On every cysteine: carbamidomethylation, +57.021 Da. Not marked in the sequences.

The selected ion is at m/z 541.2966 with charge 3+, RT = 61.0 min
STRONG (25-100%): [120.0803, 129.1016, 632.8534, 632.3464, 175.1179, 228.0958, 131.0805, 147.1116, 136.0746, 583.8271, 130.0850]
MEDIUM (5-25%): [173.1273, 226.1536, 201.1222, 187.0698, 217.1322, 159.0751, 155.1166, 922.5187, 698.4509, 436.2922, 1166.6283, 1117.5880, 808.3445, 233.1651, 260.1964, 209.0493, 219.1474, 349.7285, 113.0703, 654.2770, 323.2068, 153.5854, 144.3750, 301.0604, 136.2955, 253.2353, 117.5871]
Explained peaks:
120.08: imm(F)
129.10: y_1-H2O
130.09: y_1-NH3
131.08: a_2
136.07: imm(Y)
147.11: y_1
159.08: b_2
173.13: int SL-CO
201.12: int SL
228.10: b_3-H2O
260.20: y_2
583.83: y_9 2+
632.35: y_10 2+
632.85: y_10 2+ isotope
922.52: y_7
1166.63: y_9
Leading candidate: ASSLPPFYKEELLK
Certainty: 90%
Monoisotopic mass: 1620.8763 Da; Error: -5.1 ppm; Backbone bonds with an ion: 6 of 13; Source protein: Peptide chain release factor, class I (yaeJ, A0A0K2G6W4); Residues: 48-61

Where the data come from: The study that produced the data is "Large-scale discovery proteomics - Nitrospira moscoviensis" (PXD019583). Organism: Nitrospira moscoviensis. Deep discovery proteomics of the nitrite-oxidizing bacterium Nitrospira moscoviensis grown on nitrite in a membrane bioreactor, to confirm expression of a genome-scale metabolic model. A soluble/whole-cell protein digest was split into 8 high pH reversed-phase fractions, and a membrane protein fraction was digested with five protease schemes; each was injected in duplicate. Conditions of this sample: run type: fraction series; strain: M-1; genome: NZ_CP011801.1; material: cells; medium: NOB mineral salts medium with nitrite; setting: membrane bioreactor, steady state; extract: soluble protein fraction, high pH reversed-phase fractionated; fraction: high pH fraction 5. The proteins underwent trypsin digestion. Spectrometer: Q Exactive.